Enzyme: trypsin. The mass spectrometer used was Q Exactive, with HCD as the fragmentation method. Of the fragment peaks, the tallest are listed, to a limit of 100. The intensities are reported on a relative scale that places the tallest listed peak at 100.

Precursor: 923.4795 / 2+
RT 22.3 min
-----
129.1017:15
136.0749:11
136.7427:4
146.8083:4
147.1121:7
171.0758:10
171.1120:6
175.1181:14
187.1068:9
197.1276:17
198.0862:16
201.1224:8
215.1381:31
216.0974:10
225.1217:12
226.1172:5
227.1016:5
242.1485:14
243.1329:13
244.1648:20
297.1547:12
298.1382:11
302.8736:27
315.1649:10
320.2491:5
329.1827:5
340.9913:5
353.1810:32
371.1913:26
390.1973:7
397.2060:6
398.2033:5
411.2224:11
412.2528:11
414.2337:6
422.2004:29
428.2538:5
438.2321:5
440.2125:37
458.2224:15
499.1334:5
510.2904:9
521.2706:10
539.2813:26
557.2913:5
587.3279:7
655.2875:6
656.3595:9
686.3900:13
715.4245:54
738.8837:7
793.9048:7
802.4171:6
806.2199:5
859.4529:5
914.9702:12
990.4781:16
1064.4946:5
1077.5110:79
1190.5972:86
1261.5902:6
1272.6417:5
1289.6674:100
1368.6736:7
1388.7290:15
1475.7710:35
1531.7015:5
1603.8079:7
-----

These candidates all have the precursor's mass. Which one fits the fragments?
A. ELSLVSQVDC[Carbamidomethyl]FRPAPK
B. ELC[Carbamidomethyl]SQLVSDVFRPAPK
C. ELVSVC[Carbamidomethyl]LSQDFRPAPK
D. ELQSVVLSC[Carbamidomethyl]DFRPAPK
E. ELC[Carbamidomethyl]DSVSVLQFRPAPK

D

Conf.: 99%
Explained peaks:
* 129.1017 = y1-H2O
* 147.1121 = y1
* 187.1068 = int SV
* 198.0862 = int QS-H2O
* 201.1224 = int LS
* 215.1381 = a2
* 216.0974 = int QS
* 225.1217 = b2-H2O
* 242.1485 = int LQ
* 243.1329 = b2
* 244.1648 = y2
* 297.1547 = int QSV-H2O
* 315.1649 = int QSV
* 329.1827 = int LQS
* 353.1810 = b3-H2O
* 371.1913 = b3
* 412.2528 = y4
* 414.2337 = int QSVV
* 440.2125 = b4-H2O
* 458.2224 = b4
* 539.2813 = b5-H2O
* 557.2913 = b5
* 656.3595 = b6
* 715.4245 = y6
* 793.9048 = y14-NH3^2
* 802.4171 = y14^2
* 914.9702 = precursor-NH3^2
* 990.4781 = y8
* 1077.5110 = y9
* 1190.5972 = y10
* 1272.6417 = y11-NH3
* 1289.6674 = y11
* 1388.7290 = y12
* 1475.7710 = y13
* 1603.8079 = y14